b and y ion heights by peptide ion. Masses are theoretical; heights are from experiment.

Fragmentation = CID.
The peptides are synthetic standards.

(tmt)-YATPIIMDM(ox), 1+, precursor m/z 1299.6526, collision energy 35
  393.234 (I=40) = b1
  464.271 (I=90) = b2
  525.205 (I=10) = y4
  565.318 (I=310) = b3
  735.342 (I=80) = y6
  775.455 (I=310) = b5
  836.389 (I=30) = y7
  888.539 (I=480) = b6
  907.426 (I=20) = y8
  1019.580 (I=310) = b7
  1134.607 (I=1000) = b8

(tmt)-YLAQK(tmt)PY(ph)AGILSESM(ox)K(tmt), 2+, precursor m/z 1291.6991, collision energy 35
  376.276 (I=40) = y1
  393.234 (I=40) = b1
  506.318 (I=60) = b2
  577.355 (I=60) = b3
  610.343 (I=40) = y3
  705.413 (I=120) = b4
  739.386 (I=20) = y4
  760.867 (I=30) = y11^2+
  826.418 (I=60) = y5
  878.994 (I=10) = b11^2+
  922.510 (I=20) = b12^2+
  939.502 (I=100) = y6
  987.031 (I=30) = b13^2+
  1003.525 (I=20) = y13^2+
  1030.547 (I=50) = b14^2+
  1039.044 (I=40) = y14^2+
  1062.671 (I=1000) = b5
  1095.586 (I=60) = y15^2+
  1104.065 (I=40) = b15^2+
  1109.607 (I=70) = y8
  1159.724 (I=10) = b6
  1180.645 (I=70) = y9
  1402.754 (I=20) = b7
  1423.674 (I=50) = y10
  1473.791 (I=60) = b8
  1520.727 (I=460) = y11
  1530.812 (I=10) = b9
  1643.896 (I=60) = b10
  1756.980 (I=110) = b11
  1877.985 (I=80) = y12
  1973.055 (I=50) = b13

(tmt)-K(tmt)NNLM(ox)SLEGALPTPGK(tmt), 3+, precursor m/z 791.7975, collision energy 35
  265.679 (I=20) = y3^2+
  364.729 (I=30) = y5^2+
  376.276 (I=30) = y1
  421.271 (I=10) = y6^2+
  433.297 (I=20) = y2
  530.350 (I=210) = y3
  538.320 (I=20) = b5^2+
  549.821 (I=10) = y9^2+
  581.836 (I=30) = b6^2+
  587.428 (I=20) = b1
  606.363 (I=20) = y10^2+
  631.398 (I=40) = y4
  638.378 (I=70) = b7^2+
  702.900 (I=140) = b8^2+
  728.450 (I=1000) = y5
  731.410 (I=90) = b9^2+
  766.929 (I=460) = b10^2+
  779.939 (I=30) = y13^2+
  815.514 (I=10) = b3
  823.471 (I=950) = b11^2+
  841.534 (I=80) = y6
  871.997 (I=10) = b12^2+
  912.572 (I=20) = y7
  922.521 (I=100) = b13^2+
  969.593 (I=60) = y8
  971.048 (I=50) = b14^2+
  999.558 (I=10) = b15^2+
  1098.636 (I=30) = y9
  1532.851 (I=20) = b10
  1645.935 (I=30) = b11

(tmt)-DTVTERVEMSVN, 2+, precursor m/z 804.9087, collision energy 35
  345.197 (I=330) = b1
  446.245 (I=80) = b2
  466.256 (I=120) = b6^2+
  515.790 (I=50) = b7^2+
  545.313 (I=130) = b3
  579.244 (I=20) = y5
  580.311 (I=520) = b8^2+
  582.290 (I=10) = y10^2+
  632.814 (I=30) = y11^2+
  645.832 (I=160) = b9^2+
  646.361 (I=180) = b4
  689.348 (I=640) = b10^2+
  738.882 (I=1000) = b11^2+
  775.404 (I=200) = b5
  834.414 (I=110) = y7
  931.505 (I=40) = b6
  963.456 (I=30) = y8
  1030.573 (I=30) = b7
  1064.504 (I=90) = y9
  1159.616 (I=50) = b8
  1163.573 (I=40) = y10
  1264.620 (I=180) = y11
  1290.656 (I=50) = b9
  1377.688 (I=40) = b10
  1476.757 (I=10) = b11

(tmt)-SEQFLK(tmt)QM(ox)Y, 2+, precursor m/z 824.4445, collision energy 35
  446.245 (I=333) = b2
  574.303 (I=333) = b3
  596.361 (I=1000) = b6^2+
  660.390 (I=1000) = b7^2+
  721.372 (I=333) = b4
  733.908 (I=667) = b8^2+

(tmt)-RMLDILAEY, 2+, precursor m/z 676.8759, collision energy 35
  373.215 (I=380) = b4^2+
  382.161 (I=10) = y3
  386.271 (I=10) = b1
  429.757 (I=120) = b5^2+
  486.299 (I=300) = b6^2+
  495.245 (I=20) = y4
  521.818 (I=410) = b7^2+
  586.339 (I=1000) = b8^2+
  608.329 (I=20) = y5
  630.396 (I=30) = b3
  745.423 (I=180) = b4
  858.507 (I=90) = b5
  971.591 (I=130) = b6
  1042.628 (I=130) = b7
  1171.671 (I=50) = b8

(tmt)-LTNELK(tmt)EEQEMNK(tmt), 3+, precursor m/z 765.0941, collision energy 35
  343.254 (I=209) = b1
  376.276 (I=326) = y1
  444.302 (I=116) = b2
  490.319 (I=302) = y2
  558.345 (I=140) = b3
  579.368 (I=442) = b6^2+
  621.359 (I=604) = y3
  643.890 (I=768) = b7^2+
  687.387 (I=442) = b4
  708.411 (I=1000) = b8^2+
  747.405 (I=256) = y8^2+
  750.402 (I=674) = y4
  772.440 (I=256) = b9^2+
  800.472 (I=186) = b5
  803.947 (I=604) = y9^2+
  836.962 (I=651) = b10^2+
  868.469 (I=116) = y10^2+
  878.460 (I=465) = y5
  902.482 (I=279) = b11^2+
  959.503 (I=279) = b12^2+
  976.014 (I=674) = y12^2+
  1007.503 (I=302) = y6
  1136.546 (I=186) = y7
  1157.729 (I=47) = b6
  1286.772 (I=23) = b7
  1415.815 (I=23) = b8

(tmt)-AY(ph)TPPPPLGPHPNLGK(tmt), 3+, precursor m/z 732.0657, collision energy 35
  273.694 (I=30) = y3^2+
  301.207 (I=20) = b1
  376.276 (I=60) = y1
  379.242 (I=40) = y5^2+
  433.297 (I=90) = y2
  447.772 (I=50) = y6^2+
  496.298 (I=70) = y7^2+
  524.809 (I=220) = y8^2+
  544.237 (I=70) = b2
  546.381 (I=90) = y3
  581.351 (I=30) = y9^2+
  629.877 (I=80) = y10^2+
  645.285 (I=290) = b3
  660.424 (I=80) = y4
  678.404 (I=370) = y11^2+
  719.360 (I=220) = b11^2+
  726.930 (I=10) = y12^2+
  742.337 (I=50) = b4
  757.477 (I=1000) = y5
  767.886 (I=10) = b12^2+
  775.456 (I=450) = y13^2+
  824.908 (I=70) = b13^2+
  825.980 (I=60) = y14^2+
  839.390 (I=60) = b5
  881.450 (I=70) = b14^2+
  894.536 (I=40) = y6
  909.961 (I=30) = b15^2+
  936.443 (I=30) = b6
  947.495 (I=40) = y15^2+
  991.589 (I=80) = y7
  1033.496 (I=10) = b7
  1048.610 (I=90) = y8
  1146.580 (I=180) = b8
  1161.694 (I=30) = y9
  1203.601 (I=180) = b9
  1258.747 (I=50) = y10
  1355.800 (I=40) = y11
  1437.713 (I=10) = b11
  1452.852 (I=20) = y12

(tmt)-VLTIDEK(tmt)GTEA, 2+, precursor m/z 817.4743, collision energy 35
  329.239 (I=230) = b1
  442.323 (I=140) = b2
  543.370 (I=190) = b3
  546.293 (I=20) = y8^2+
  596.817 (I=30) = y9^2+
  629.395 (I=270) = b7^2+
  653.359 (I=30) = y10^2+
  656.454 (I=140) = b4
  657.905 (I=230) = b8^2+
  708.429 (I=260) = b9^2+
  734.425 (I=210) = y5
  771.481 (I=610) = b5
  772.950 (I=1000) = b10^2+
  863.467 (I=500) = y6
  900.524 (I=150) = b6
  978.494 (I=190) = y7
  1091.578 (I=120) = y8
  1192.626 (I=190) = y9
  1305.710 (I=210) = y10

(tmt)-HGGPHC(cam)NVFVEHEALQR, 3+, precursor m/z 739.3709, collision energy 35
  303.178 (I=20) = y2
  358.195 (I=130) = b5^2+
  367.229 (I=70) = b1
  377.204 (I=70) = y6^2+
  416.262 (I=50) = y3
  424.251 (I=80) = b2
  438.211 (I=130) = b6^2+
  481.272 (I=170) = b3
  487.299 (I=180) = y4
  491.259 (I=20) = y8^2+
  495.232 (I=680) = b7^2+
  544.766 (I=1000) = b8^2+
  564.793 (I=80) = y9^2+
  578.325 (I=20) = b4
  614.328 (I=40) = y10^2+
  616.341 (I=160) = y5
  618.301 (I=310) = b9^2+
  667.835 (I=350) = b10^2+
  671.349 (I=20) = y11^2+
  715.384 (I=170) = b5
  732.356 (I=80) = b11^2+
  751.364 (I=40) = y12^2+
  753.400 (I=290) = y6
  800.886 (I=100) = b12^2+
  819.894 (I=20) = y13^2+
  865.407 (I=210) = b13^2+
  868.420 (I=30) = y14^2+
  875.414 (I=10) = b6
  882.443 (I=340) = y7
  896.931 (I=40) = y15^2+
  900.926 (I=90) = b14^2+
  925.442 (I=160) = y16^2+
  957.468 (I=80) = b15^2+
  981.511 (I=290) = y8
  989.457 (I=20) = b7
  1021.497 (I=180) = b16^2+
  1088.526 (I=40) = b8
  1128.580 (I=440) = y9
  1227.648 (I=60) = y10
  1235.594 (I=20) = b9
  1334.663 (I=20) = b10
  1341.691 (I=50) = y11
  1463.705 (I=20) = b11
  1501.722 (I=10) = y12